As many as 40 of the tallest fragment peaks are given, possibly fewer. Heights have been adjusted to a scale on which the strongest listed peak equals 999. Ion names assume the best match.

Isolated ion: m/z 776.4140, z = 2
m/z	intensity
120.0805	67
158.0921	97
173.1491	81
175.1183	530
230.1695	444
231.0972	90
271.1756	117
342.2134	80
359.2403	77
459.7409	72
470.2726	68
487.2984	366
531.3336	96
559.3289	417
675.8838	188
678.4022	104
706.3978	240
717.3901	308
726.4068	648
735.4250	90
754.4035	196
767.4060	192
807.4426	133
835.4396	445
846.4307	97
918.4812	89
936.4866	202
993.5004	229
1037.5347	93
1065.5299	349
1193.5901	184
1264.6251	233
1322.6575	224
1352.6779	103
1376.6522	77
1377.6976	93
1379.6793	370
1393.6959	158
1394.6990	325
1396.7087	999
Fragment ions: 175.1183: y1, 359.2403: y3, 487.2984: y4, 717.3901: y6, 846.4307: y7, 993.5004: y8, 559.3289: b2, 706.3978: b3, 835.4396: b4, 936.4866: b5, 1065.5299: b6, 1193.5901: b7, 1264.6251: b8, 1377.6976: b9, 158.0921: y1-NH3, 271.1756: y2-NH3, 342.2134: y3-NH3, 470.2726: y4-NH3, 918.4812: b5-H2O, 459.7409: b5-H2O++, 531.3336: a2, 678.4022: a3, 807.4426: a4, 1037.5347: a6, 767.4060: prec-H2O++, 231.0972: internal-ET, 120.0805: imm F, 230.1695: cleaved tag
Peptide candidates:
#1 [+229.1629]-TK[+100.0160]FETEQALR (high)
Mods: a TMT 6/10/11-plex tag on the N-terminus and succinylation on K2 | Error: -0.6 ppm | Intensity explained: 61% | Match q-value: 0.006 | Residues the ladder does not order: T1-K2

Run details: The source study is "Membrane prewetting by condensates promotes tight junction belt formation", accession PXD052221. Source species: Canis lupus familiaris. For digestion, trypsin was used. For these measurements the instrument was Orbitrap Fusion Lumos.